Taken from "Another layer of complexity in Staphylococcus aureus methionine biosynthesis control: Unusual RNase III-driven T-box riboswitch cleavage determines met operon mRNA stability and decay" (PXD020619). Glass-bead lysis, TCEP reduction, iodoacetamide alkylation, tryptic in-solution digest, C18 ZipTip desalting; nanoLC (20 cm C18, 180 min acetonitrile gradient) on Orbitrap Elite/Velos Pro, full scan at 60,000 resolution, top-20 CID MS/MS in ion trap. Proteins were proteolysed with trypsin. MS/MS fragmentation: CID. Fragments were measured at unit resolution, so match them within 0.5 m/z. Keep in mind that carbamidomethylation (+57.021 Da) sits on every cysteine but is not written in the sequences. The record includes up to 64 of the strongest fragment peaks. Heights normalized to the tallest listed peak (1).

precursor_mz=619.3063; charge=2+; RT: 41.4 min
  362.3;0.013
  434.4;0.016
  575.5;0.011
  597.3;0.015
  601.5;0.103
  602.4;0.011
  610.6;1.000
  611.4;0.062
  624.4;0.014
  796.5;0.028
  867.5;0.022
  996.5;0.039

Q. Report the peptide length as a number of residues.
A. 11 residues in total.

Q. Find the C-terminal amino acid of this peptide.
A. Lysine [K].

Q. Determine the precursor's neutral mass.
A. The m/z less the proton mass (1.00728), all multiplied by 2, is 1236.598 Da.

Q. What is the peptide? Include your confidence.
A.
- QIEAGDFDKSK - confident

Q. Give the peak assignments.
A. 362.3 (y3), 597.3 (b6-NH3), 610.6 (precursor-H2O 2+), 624.4 (y5), 796.5 (y7), 867.5 (y8), 996.5 (y9)

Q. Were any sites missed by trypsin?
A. 1 in total, after K9.